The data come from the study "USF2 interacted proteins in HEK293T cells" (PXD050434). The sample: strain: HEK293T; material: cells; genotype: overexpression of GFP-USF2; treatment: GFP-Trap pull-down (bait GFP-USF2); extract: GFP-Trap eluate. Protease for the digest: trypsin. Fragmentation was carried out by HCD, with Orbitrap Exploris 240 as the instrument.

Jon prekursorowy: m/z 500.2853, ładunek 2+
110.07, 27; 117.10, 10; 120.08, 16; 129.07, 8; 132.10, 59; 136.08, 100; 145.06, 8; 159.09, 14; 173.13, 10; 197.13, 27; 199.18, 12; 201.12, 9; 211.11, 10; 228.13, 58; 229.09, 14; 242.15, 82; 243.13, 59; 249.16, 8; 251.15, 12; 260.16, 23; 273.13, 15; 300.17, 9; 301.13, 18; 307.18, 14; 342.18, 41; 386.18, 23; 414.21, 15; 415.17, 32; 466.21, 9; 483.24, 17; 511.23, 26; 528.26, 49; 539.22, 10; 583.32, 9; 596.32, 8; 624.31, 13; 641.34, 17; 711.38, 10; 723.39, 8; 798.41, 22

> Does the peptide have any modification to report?
No reportable modification.

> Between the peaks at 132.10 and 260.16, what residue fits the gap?
Gap 128.06: glutamine (Q), residue mass 128.06.

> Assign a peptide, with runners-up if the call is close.
INNWIVQL (confidence 0.99)

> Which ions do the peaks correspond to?
y1 (132.10); y2 (260.16); b2 (228.13); b3 (342.18); b4 (528.26); b5 (641.34); y2-H2O (242.15); y2-NH3 (243.13); b2-NH3 (211.11); b4-NH3 (511.23); b5-NH3 (624.31); int(NN) (229.09); int(NW-CO) (273.13); int(WI) (300.17); int(NW) (301.13); int(NWI) (414.21); int(NNW) (415.17); imm. W (159.09)

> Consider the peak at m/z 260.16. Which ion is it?
m/z 260.16 is y2: the last 2 residues (QL), charge 1+.